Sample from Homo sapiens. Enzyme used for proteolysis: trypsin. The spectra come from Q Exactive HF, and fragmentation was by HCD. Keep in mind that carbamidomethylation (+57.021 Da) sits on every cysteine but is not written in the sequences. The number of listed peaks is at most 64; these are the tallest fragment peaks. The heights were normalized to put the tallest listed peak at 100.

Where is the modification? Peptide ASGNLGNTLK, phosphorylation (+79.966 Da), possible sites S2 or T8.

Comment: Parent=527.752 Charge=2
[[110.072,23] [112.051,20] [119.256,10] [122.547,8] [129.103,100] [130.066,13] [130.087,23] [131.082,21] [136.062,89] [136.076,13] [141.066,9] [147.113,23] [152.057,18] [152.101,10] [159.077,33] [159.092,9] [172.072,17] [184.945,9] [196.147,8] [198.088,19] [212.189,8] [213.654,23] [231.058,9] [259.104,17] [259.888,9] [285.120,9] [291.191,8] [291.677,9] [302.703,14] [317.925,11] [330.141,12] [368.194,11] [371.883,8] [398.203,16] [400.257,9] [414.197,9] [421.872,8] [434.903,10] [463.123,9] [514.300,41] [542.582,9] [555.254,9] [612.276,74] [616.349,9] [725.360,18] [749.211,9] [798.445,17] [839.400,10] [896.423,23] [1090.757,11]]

Supporting ion data: b2 at 159.077, y5 at 612.276 and y8 at 896.423. Fit: T8, not S2. Localized to T8: ASGNLGNT[+79.9663]LK.

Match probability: 99%
Ions assigned: 129.10 [y1-H2O] | 130.09 [y1-NH3] | 131.08 [a2] | 141.07 [b2-H2O] | 147.11 [y1] | 159.08 [b2] | 198.09 [b3-H2O] | 259.10 [int(SGN)] | 330.14 [b4] | 514.30 [y5-H3PO4] | 555.25 [y4] | 612.28 [y5] | 725.36 [y6] | 798.45 [y8-H3PO4] | 839.40 [y7] | 896.42 [y8]